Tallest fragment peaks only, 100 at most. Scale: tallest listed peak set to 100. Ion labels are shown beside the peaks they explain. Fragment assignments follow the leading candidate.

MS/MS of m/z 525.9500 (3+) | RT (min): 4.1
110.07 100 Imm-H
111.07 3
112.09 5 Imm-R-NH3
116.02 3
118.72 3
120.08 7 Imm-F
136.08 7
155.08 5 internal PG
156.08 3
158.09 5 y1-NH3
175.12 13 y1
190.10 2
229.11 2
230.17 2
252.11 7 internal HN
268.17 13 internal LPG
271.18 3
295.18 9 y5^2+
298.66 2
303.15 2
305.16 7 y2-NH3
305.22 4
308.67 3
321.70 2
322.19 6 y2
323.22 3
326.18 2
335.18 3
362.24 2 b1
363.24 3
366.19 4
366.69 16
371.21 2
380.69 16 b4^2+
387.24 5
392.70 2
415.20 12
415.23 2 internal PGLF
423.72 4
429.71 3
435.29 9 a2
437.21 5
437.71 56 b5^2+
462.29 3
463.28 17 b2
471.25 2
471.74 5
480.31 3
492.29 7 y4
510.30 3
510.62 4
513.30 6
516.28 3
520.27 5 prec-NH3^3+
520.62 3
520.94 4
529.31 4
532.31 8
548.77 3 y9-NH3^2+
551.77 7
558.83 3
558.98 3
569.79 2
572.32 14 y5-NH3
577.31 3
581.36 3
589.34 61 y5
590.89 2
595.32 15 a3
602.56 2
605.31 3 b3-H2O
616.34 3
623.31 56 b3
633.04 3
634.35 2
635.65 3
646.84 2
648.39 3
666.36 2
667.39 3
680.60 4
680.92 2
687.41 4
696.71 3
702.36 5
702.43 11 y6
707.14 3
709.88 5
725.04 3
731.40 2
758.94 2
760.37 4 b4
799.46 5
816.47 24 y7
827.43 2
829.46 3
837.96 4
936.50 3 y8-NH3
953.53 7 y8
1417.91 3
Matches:
* [TMTpro]-GTC[Carbamidomethyl]HNLPGLFR (prob. 0.99)
Mods: a TMTpro tag on the N-terminus and carbamidomethylation on C3
Mass error: -1.9 ppm
Intensity explained: 66%
Bond coverage: 9 of 10
From protein: Fibrillin-1 (FBN1, P35555)
Organism: Homo sapiens
Stretches of unproven order: G8-L9

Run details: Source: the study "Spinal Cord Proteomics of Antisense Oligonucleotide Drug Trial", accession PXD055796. The biological material was derived from Homo sapiens. Protein cleavage by trypsin. Acquisition details: instrument Orbitrap Astral, fragmentation HCD.